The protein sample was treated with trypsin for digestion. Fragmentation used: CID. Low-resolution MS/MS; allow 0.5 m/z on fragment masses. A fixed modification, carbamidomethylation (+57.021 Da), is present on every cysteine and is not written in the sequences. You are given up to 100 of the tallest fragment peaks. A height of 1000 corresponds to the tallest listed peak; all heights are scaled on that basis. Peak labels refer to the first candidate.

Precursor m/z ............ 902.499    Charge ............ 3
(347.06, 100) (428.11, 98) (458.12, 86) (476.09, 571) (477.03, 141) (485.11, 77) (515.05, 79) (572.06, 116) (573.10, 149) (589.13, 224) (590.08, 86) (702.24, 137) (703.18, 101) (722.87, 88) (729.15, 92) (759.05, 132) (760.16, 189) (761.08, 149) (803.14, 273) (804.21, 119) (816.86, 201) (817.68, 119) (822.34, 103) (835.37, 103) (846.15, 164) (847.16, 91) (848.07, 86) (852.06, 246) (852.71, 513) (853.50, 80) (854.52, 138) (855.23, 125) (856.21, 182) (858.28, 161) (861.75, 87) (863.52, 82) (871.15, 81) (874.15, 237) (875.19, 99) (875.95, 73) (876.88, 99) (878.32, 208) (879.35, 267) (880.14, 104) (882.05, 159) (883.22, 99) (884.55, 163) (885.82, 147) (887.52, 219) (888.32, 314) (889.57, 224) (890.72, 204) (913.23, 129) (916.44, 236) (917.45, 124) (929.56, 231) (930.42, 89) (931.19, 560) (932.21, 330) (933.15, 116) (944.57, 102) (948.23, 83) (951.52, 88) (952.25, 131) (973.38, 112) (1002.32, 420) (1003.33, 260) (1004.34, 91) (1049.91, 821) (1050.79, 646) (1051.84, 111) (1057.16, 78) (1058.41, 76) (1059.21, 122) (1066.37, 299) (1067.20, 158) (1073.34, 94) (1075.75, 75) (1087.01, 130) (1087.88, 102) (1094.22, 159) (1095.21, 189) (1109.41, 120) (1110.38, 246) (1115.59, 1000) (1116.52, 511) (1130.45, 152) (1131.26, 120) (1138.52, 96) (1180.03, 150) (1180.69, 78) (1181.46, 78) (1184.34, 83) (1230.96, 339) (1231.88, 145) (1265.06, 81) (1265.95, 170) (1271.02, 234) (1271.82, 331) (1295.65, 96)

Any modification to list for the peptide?
No, none.

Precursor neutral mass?
It comes to 2704.475 Da, via (m/z − 1.00728) × 3.

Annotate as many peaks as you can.
y(3)+ +TVK	347.06
y(4)+ +E	476.09
y(5)+ +L	589.13
y(6)+ +I	702.24
y(7)+ +T	803.14
y(8)+ +A	874.15
y(9)+ +G	931.19
y(10)+ +A	1002.32
y(11)+ +A	1073.34
b(6)+	515.05
b(9)+ +PNE	855.23
b(10)+ +P	952.25
b(12)+ +AA	1094.22
b(17)++	760.16
b(18)++ +L	816.86
b(19)++ +A	852.71
b(20)++ +A	888.32
b(21)++ +G	916.44
b(25)++	1115.59
b(27)++ +ET	1230.96
y(25)-NH3++	1180.69
b(24)-H2O++	1049.91
b(5)+ or b(9)++	428.11
b(26)++ or y(25)-H2O++	1180.03
y(4)+ isotope	477.03
y(5)+ isotope	590.08
y(7)+ isotope	804.21
y(8)+ isotope	875.19
y(9)+ isotope	932.21
y(10)+ isotope	1003.33

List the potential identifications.
IAGSVSPNEPAAPASLGLAAGATILETVK
Est. probability: 0.99
Lower-ranked matches: n/a

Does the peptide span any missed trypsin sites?
Zero missed sites.

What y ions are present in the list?
y3, y4, y5, y6, y7, y8, y9, y10 and y11.